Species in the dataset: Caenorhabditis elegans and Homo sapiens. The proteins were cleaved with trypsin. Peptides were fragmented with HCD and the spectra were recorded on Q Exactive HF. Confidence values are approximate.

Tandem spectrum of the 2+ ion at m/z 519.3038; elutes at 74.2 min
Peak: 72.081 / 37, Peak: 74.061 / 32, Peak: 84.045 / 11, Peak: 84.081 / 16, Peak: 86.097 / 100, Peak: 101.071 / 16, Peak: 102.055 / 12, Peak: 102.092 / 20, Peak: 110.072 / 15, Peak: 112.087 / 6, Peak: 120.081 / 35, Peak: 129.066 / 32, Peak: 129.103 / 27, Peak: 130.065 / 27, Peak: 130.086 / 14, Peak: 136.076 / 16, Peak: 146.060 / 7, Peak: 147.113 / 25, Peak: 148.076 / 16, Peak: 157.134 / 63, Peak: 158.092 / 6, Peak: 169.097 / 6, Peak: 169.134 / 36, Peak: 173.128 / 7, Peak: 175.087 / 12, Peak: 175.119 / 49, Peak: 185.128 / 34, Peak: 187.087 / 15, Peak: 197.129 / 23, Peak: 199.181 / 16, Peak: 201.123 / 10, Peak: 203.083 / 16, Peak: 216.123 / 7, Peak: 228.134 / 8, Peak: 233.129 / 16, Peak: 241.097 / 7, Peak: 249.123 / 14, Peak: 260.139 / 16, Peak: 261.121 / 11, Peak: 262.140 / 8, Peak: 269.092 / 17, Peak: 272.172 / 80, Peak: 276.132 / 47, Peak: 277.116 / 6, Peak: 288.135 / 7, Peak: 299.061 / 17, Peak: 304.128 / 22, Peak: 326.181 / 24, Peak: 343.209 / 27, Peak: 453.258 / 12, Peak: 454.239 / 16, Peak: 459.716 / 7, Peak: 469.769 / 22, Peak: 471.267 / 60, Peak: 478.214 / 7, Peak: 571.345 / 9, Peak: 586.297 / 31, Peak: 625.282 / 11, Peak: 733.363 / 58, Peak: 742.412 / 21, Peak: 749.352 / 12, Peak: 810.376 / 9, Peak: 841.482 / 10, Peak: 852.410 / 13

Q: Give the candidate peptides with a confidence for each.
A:
1. VPVGNPLVDK - high, 99%

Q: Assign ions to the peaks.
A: 72.081 imm V, 84.081 imm K-17, 86.097 imm L/I, 129.103 y1-18, 130.086 y1-17, 147.113 y1, 169.134 a2, 197.129 b2, 262.140 y2, 469.769 y9^2+, 571.345 y5, 742.412 y7, 841.482 y8